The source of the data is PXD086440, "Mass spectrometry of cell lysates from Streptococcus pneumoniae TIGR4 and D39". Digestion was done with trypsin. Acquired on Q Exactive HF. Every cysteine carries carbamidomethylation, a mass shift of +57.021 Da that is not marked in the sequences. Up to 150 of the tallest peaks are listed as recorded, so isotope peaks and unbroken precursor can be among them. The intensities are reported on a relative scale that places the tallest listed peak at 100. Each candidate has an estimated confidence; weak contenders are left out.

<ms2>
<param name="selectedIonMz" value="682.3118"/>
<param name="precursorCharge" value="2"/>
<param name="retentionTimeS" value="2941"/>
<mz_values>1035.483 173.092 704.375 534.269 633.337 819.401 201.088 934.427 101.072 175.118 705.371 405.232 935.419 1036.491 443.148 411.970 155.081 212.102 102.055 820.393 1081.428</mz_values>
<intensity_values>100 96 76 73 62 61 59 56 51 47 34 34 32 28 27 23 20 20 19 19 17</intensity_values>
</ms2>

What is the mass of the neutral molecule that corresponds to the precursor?
Computed: 1362.609 Da. Method: (m/z − 1.00728) × 2.

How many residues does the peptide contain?
Its length is 12 residues.

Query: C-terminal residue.
R (arginine).

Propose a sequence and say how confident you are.
1. AEQTDDAVEVMR (99%)

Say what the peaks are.
101.072	imm. Q
102.055	imm. E
173.092	a2
175.118	y1
201.088	b2
405.232	y3
534.269	y4
633.337	y5
704.375	y6
819.401	y7
934.427	y8
1035.483	y9
1036.491	y9 isotope

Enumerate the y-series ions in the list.
y1, y3, y4, y5, y6, y7, y8 and y9.

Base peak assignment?
The peak at m/z 1035.483 is assigned to y9, which represents the last 9 residues (TDDAVEVMR), charge 1+.